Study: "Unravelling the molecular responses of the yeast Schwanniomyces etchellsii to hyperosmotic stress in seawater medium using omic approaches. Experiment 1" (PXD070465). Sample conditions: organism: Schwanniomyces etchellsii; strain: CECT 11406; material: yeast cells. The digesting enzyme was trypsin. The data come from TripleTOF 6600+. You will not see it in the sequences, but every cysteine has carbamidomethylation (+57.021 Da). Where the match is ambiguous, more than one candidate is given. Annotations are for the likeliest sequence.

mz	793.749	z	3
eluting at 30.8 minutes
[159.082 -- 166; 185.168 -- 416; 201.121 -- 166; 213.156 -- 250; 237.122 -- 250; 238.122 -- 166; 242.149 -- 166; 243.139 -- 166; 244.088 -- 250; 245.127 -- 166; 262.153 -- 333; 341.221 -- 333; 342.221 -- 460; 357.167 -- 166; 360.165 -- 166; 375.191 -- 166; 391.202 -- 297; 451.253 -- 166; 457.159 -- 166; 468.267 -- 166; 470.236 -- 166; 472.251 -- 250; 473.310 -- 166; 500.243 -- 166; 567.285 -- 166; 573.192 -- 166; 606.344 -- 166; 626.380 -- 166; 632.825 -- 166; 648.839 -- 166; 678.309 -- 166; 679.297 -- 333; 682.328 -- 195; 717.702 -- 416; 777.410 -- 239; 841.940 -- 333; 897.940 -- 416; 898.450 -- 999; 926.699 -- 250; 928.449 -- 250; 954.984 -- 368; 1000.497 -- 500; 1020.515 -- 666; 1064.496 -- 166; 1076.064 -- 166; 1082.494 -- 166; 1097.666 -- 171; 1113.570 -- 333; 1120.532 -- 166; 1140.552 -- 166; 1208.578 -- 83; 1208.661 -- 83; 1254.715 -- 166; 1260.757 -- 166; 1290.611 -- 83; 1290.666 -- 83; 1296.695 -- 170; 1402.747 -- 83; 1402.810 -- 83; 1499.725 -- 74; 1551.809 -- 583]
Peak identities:
262.15 y2
678.31 y6
928.45 y8
500.24 y9++
1296.70 y12
648.84 y12++
1551.81 y15
897.94 y17++
213.16 b2
341.22 b3
472.25 b4
245.13 y2-NH3
185.17 a2
What it could be:
#1 VLQMINEPSAALLAHLSAEESR (probable)
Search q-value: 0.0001
Residues the ladder does not order: V1-L2, N6-E7, P8-A10, A11-L13, H15-L16, S17-E20, S21-R22